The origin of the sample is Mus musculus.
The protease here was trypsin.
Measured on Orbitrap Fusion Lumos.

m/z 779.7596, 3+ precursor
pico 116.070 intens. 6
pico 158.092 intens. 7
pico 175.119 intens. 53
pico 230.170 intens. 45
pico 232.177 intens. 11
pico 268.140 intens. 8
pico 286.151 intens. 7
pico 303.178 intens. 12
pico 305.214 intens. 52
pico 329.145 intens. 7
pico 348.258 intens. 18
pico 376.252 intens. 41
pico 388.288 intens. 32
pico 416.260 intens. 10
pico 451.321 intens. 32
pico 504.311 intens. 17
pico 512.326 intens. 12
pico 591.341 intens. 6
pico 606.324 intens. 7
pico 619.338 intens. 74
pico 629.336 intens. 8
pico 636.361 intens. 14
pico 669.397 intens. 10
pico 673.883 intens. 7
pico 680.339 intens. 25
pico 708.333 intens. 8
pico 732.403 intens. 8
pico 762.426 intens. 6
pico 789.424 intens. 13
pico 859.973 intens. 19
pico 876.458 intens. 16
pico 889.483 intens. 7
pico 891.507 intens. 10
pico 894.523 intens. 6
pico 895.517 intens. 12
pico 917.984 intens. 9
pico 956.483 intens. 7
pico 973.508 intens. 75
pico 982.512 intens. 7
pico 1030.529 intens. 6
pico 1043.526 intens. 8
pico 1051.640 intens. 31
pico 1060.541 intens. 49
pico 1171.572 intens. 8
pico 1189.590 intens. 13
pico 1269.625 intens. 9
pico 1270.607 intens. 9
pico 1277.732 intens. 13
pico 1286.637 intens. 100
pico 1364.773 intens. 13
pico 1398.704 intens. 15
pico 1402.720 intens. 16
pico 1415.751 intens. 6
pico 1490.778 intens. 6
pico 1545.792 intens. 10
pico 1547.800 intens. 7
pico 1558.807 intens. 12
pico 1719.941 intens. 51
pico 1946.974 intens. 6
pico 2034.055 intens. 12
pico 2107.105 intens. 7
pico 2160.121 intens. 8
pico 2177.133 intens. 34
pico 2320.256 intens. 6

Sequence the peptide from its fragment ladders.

Neutral precursor mass: 2336.257 Da, from m/z 779.7596 at charge 3+.

y fragments, read from the C-terminus, starting with one water and one proton (19.018):
y1 175.119: +156.101 = R
y2 303.178: +128.059 = Q
y3 416.260: +113.082 = L/I
y? 732.403: +316.143 = a stretch that the mass alone does not identify
y? 789.424: +57.021 = G
y? 876.458: +87.034 = S
y? 973.508: +97.050 = P
y? 1060.541: +87.033 = S
y? 1189.590: +129.049 = E
y? 1286.637: +97.047 = P
Going from the last y ion to the whole peptide (MH+): 1050.63 = a stretch that the mass alone does not identify

Beginning at a proton (1.007), read the b ions from the N-terminus:
b1 376.252: +375.245 = A with the terminal +304.21
b2 504.311: +128.059 = Q
b3 619.338: +115.027 = D
b4 1051.640: +432.302 = K(+304.21)
b6 1277.732: +226.092 = possibly E + P
b7 1364.773: +87.041 = S

The steps fix (+304.21)-AQDK(+304.21)PESPSG[316.143]LQR, where a mass stands for residues that they leave open. L = Leu or Ile.

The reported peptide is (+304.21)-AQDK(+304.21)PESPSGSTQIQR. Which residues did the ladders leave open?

The gap of 316.143 is STQ, calculated 316.138.
Calculated mass 2336.258 Da; observed 2336.257 Da.

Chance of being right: 99%
Annotated peaks:
mz,ion
158.092,y1-NH3
175.119,y1
286.151,y2-NH3
303.178,y2
305.214,whole tag
329.145,int. SPSG
348.258,a1
376.252,b1
416.260,y3
504.311,b2
591.341,a3
619.338,b3
673.883,b7-H2O^2
732.403,y6
789.424,y7
859.973,y13^2
876.458,y8
956.483,y9-NH3
973.508,y9
1051.640,b4
1060.541,y10
1171.572,y11-H2O
1189.590,y11
1277.732,b6
1286.637,y12
1364.773,b7